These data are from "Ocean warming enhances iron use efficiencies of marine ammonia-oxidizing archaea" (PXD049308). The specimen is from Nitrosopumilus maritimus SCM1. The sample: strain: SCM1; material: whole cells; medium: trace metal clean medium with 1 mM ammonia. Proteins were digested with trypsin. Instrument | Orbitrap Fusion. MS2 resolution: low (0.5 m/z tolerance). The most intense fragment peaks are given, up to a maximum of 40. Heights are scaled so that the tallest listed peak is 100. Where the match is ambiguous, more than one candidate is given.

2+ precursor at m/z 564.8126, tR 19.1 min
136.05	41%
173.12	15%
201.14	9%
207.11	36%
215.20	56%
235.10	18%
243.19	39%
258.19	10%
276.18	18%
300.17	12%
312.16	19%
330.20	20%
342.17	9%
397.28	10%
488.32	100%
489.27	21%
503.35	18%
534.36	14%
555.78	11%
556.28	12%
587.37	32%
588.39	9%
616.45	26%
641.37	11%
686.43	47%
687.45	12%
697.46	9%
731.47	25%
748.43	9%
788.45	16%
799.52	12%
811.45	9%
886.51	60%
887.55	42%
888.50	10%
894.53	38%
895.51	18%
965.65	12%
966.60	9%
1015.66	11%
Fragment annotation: 276.18: y2, 488.32: y4, 587.37: y5, 686.43: y6, 799.52: y7, 886.51: y8, 1015.66: y9, 243.19: b2, 330.20: b3, 641.37: b6, 258.19: y2-18, 312.16: b3-18, 215.20: a2, 555.78: prec-18(2+), 489.27: y4 13C, 588.39: y5 13C, 687.45: y6 13C, 887.55: y8 13C
Peptide: LESIVVPDEK 0.99
Elemental formula: C50H85N11O18
Calculated monoisotopic mass: 1127.6074 Da
Intensity explained: 59%
Bonds covered: 7 of 9
Protein match: NAD kinase (nadK, A9A5D7)
Residues: 215-224
Species: Nitrosopumilus maritimus
Precursor neutral mass: 1127.611 Da
Stretches of unproven order: P7-D8, E9-K10